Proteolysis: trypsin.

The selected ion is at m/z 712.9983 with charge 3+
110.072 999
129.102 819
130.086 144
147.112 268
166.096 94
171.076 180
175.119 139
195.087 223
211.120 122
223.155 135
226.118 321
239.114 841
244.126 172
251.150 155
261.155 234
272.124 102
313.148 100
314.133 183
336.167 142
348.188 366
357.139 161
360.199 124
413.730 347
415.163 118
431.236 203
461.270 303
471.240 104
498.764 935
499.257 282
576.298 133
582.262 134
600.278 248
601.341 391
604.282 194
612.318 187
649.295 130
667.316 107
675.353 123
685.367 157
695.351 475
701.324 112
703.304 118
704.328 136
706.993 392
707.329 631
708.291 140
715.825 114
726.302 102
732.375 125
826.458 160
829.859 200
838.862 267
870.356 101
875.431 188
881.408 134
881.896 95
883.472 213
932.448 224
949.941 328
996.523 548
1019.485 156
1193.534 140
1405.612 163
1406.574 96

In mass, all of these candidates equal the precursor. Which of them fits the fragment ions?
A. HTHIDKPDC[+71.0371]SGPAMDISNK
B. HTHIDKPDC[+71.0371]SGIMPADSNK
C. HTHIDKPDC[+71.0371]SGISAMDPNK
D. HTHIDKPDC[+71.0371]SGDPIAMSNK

Best fit: A
Matched b and y ions stand at 19 for A, 14 for B, 13 for C and 14 for D.

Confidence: fairly high, 90%
Fragment ions: imm(H) 110.072 | y(1)-H2O 129.102 | y(1)-NH3 130.086 | y(1) 147.112 | a(2) 211.120 | internal-HI-CO 223.155 | internal-GPA 226.118 | b(2) 239.114 | y(2)-NH3 244.126 | internal-HI 251.150 | y(2) 261.155 | internal-SGPA 313.148 | y(3) 348.188 | internal-PAMD 415.163 | y(4) 461.270 | b(4)-H2O 471.240 | y(5) 576.298 | b(5) 604.282 | y(13)^2 703.304 | parent-H2O^3 706.993 | y(6) 707.329 | b(13)^2 715.825 | b(6) 732.375 | b(15)-H2O^2 829.859 | b(15)^2 838.862 | y(8) 875.431 | y(16)^2 881.408 | y(9) 932.448 | y(17)^2 949.941 | y(10) 1019.485 | y(11) 1193.534 | y(13) 1405.612